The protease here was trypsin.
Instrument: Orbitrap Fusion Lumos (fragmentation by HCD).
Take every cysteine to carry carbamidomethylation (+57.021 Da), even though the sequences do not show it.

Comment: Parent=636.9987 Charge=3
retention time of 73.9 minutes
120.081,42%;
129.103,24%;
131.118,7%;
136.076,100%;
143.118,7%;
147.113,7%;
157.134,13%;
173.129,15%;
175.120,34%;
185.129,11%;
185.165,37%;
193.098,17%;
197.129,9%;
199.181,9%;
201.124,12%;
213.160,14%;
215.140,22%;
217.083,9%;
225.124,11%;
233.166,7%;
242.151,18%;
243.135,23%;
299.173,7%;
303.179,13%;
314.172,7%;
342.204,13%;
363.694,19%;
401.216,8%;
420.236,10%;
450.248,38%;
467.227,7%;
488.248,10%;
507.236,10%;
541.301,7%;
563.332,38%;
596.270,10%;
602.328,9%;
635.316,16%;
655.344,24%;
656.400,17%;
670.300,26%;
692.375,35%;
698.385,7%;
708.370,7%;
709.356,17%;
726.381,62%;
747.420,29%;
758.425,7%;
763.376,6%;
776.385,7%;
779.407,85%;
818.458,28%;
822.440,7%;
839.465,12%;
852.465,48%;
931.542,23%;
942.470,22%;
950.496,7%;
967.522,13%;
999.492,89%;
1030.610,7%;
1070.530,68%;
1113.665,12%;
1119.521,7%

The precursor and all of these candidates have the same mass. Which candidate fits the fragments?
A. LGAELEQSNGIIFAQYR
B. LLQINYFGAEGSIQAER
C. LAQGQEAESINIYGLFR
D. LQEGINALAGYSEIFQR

D, LQEGINALAGYSEIFQR. Matched b and y ions by option: 6 for A, 1 for B, 3 for C and 15 for D.

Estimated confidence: 0.99
Fragment matches: 120.081 (immonium F) | 136.076 (immonium Y) | 157.134 (AL-CO internal) | 175.120 (y1+) | 185.129 (AL internal) | 215.140 (EI-CO internal) | 217.083 (SE internal) | 225.124 (b2-NH3+) | 242.151 (b2+) | 243.135 (EI internal) | 299.173 (INA internal) | 303.179 (y2+) | 450.248 (y3+) | 541.301 (b5+) | 563.332 (y4+) | 655.344 (b6+) | 692.375 (y5+) | 698.385 (a7+) | 708.370 (b7-H2O+) | 709.356 (b7-NH3+) | 726.381 (b7+) | 779.407 (y6+) | 822.440 (b8-NH3+) | 839.465 (b8+) | 942.470 (y7+) | 950.496 (b10-NH3+) | 967.522 (b10+) | 999.492 (y8+) | 1070.530 (y9+)